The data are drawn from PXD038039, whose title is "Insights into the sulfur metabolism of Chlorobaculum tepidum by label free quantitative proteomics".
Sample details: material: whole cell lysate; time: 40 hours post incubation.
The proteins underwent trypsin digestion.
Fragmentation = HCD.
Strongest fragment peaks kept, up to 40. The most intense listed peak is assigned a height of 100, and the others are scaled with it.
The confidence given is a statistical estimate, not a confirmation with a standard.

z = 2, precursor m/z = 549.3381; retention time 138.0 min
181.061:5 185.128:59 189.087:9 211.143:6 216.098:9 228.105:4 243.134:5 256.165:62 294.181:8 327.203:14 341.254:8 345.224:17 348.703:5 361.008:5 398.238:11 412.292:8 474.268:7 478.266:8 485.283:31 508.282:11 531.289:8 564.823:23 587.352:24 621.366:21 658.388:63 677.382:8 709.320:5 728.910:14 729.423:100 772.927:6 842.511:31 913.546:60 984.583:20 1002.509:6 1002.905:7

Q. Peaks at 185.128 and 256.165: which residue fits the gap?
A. The spacing of 71.037 matches alanine (A), whose residue mass is 71.037.

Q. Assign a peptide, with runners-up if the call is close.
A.
  LAALAALELGR (99%)

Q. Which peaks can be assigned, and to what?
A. 729.423: y(7) | 658.388: y(6) | 256.165: b(3) | 913.546: y(9) | 185.128: b(2) | 842.511: y(8) | 587.352: y(5) | 984.583: y(10) | 345.224: y(3) | 327.203: internal AALA | 294.181: y(5) 2+ | 474.268: y(4) | 243.134: internal LE

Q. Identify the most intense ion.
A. For m/z 729.423, the assignment is y(7): the last 7 residues (AALELGR), charge 1+.